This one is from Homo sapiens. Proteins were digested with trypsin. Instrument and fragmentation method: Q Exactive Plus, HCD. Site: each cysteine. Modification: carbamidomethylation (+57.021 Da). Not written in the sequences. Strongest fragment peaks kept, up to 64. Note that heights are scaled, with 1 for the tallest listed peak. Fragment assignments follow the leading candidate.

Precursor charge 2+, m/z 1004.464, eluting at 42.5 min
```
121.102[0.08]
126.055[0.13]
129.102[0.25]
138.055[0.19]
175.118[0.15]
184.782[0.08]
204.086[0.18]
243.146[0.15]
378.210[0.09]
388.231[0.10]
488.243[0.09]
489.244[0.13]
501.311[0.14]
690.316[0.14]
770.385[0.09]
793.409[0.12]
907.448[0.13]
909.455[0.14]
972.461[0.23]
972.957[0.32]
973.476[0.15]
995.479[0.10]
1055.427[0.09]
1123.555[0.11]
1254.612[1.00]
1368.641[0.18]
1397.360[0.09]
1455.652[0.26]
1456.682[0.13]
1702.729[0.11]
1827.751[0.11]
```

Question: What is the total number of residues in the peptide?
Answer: 16 residues.

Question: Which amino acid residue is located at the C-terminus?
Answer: R, arginine.

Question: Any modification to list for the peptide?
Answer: Yes, the peptide is modified: oxidation on M4.

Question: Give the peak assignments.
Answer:
  175.118 y_1
  388.231 y_3
  501.311 y_4
  793.409 y_6
  907.448 y_7
  1254.612 y_10
  1368.641 y_11
  1455.652 y_12
  243.146 b_2
  489.244 b_4-CH4SO
  690.316 b_6-CH4SO
  1702.729 b_14-NH3
  378.210 a_3
  972.461 prec-CH4SO++
  995.479 prec-H2O++
  972.957 prec-CH4SO++ isotope

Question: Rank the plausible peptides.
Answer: {"KNYM[+15.9949]SNPSYNYEIVNR": "99%"}

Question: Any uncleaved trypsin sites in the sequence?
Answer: 1 skipped, after K1.